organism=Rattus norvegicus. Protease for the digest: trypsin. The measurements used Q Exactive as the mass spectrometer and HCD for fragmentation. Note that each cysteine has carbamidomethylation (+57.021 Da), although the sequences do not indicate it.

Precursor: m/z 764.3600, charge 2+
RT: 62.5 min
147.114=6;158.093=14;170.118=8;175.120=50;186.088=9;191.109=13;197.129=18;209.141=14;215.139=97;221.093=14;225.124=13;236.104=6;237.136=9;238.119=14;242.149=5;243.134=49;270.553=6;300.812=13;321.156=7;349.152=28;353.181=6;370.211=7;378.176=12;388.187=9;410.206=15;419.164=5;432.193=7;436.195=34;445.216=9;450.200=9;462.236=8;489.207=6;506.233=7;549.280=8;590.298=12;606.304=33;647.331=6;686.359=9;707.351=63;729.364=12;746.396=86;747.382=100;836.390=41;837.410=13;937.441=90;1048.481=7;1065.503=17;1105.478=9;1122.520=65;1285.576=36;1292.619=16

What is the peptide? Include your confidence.
- EIYGQTETGITCR | 99%

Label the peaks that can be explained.
158.09 y1-NH3, 175.12 y1, 186.09 int. GQ, 215.14 a2, 221.09 int. YG, 225.12 b2-H2O, 243.13 b2, 349.15 int. YGQ, 388.19 b3-H2O, 419.16 y3-NH3, 432.19 int. GITC, 436.20 y3, 445.22 b4-H2O, 450.20 int. YGQT, 462.24 int. IYGQ, 549.28 y4, 606.30 y5, 707.35 y6, 836.39 y7, 937.44 y8, 1048.48 y9-NH3, 1065.50 y9, 1105.48 y10-NH3, 1122.52 y10, 1285.58 y11

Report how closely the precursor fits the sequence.
Compared with the calculated m/z (764.3590), the error amounts to +1.3 ppm.